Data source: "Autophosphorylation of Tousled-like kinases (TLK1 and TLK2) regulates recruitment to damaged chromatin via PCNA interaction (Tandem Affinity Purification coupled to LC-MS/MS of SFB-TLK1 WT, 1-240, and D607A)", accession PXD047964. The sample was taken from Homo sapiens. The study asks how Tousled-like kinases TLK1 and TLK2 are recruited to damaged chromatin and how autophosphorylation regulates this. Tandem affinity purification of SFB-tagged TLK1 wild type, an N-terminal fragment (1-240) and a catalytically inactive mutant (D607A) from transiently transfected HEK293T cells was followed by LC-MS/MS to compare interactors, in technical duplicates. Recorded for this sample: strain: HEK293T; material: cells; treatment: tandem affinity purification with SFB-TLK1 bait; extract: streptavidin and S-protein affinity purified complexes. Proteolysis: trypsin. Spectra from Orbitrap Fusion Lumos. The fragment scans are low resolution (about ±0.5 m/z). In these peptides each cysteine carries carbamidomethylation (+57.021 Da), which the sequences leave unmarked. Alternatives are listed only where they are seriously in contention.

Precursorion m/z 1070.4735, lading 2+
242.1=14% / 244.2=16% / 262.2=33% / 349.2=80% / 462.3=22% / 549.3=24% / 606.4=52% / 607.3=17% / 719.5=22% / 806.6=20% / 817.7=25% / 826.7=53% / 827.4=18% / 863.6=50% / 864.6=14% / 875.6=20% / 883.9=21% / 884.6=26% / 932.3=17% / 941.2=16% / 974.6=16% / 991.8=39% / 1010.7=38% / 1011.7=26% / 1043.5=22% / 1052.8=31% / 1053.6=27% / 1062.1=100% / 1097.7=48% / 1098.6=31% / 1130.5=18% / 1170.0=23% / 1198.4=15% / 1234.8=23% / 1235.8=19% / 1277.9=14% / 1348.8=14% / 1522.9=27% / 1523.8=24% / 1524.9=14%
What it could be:
#1 ASTNN(deam)ESSNHSFGSLGSLSDK 0.65
#2 ASTN(deam)NESSNHSFGSLGSLSDK 0.15
#3 ASTNNESSN(deam)HSFGSLGSLSDK 0.10
The doubt is over which residue is modified.
Protein match: Serine/threonine-protein kinase tousled-like 1 (TLK1, Q9UKI8); Position in protein: 87-107; Measured neutral mass: 2138.932 Da
Assignments, taking the likeliest candidate:
b3-18	242.1
y2-18	244.2
y2	262.2
y3	349.2
y4	462.3
y5	549.3
y6	606.4
y6 13C	607.3
y7	719.5
y8	806.6
y16-18^2	817.7
y16^2	826.7
y9	863.6
y9 13C	864.6
y17^2	883.9
y18^2	941.2
y19^2	991.8
y10	1010.7
y10 13C	1011.7
b10	1043.5
y11	1097.7
y11 13C	1098.6
b11	1130.5
y12	1234.8
y12 13C	1235.8
y13	1348.8
y15	1522.9
y15 13C	1523.8